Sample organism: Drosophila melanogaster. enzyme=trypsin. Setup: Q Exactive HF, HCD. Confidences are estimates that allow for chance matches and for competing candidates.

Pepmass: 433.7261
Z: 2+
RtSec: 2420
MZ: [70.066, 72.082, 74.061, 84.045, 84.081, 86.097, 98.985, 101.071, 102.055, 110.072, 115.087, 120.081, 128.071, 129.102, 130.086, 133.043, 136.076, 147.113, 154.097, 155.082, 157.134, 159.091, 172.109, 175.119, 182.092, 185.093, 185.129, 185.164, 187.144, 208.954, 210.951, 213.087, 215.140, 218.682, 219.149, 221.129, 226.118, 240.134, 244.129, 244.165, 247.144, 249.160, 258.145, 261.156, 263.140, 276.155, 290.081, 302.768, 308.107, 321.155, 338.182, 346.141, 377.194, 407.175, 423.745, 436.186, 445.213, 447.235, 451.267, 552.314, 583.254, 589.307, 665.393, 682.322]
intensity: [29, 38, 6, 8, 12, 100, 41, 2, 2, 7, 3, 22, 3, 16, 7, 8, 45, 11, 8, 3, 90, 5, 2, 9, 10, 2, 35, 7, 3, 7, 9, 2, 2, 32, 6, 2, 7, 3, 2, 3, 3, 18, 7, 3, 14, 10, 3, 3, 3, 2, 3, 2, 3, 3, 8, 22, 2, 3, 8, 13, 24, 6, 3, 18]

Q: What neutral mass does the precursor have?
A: Taking the proton mass 1.00728 off the m/z and then multiplying by 2 gives 865.438 Da.

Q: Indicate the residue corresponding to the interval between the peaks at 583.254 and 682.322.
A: Peak-to-peak difference 99.068; matches valine (V), residue mass 99.068.

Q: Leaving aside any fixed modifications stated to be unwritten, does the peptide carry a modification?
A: Yep: carbamidomethylation on C5.

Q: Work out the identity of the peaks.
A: 147.113: y1 +K | 276.155: y2 +E | 436.186: y3 +C(cam) | 583.254: y4 +F | 682.322: y5 +V | 185.129: b2 +AL | 129.102: y1-H2O | 130.086: y1-NH3 | 258.145: y2-H2O | 157.134: a2 | 219.149: int(VF-CO) | 247.144: int(VF) | 290.081: int(C(cam)E) | 308.107: int(FC(cam)) | 407.175: int(VFC(cam)) | 72.082: immonium V | 84.045: immonium E-H2O | 84.081: immonium K-NH3 | 86.097: immonium L/I | 102.055: immonium E | 120.081: immonium F | 133.043: immonium C(cam)

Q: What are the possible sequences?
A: ALVFC(cam)EK
Certainty: almost certain, 99%

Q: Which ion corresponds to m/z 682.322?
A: For m/z 682.322, the assignment is y5: the last 5 residues (VFCEK), charge 1+.

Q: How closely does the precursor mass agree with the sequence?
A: Theory gives m/z 433.7257; the error is then +1.0 ppm.

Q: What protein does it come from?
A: Methionine--tRNA ligase, cytoplasmic (MetRS, A1ZBE9), residues 649 to 655.

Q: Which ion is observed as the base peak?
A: The signal at m/z 86.097 is annotated immonium L/I: the immonium ion of leucine or isoleucine.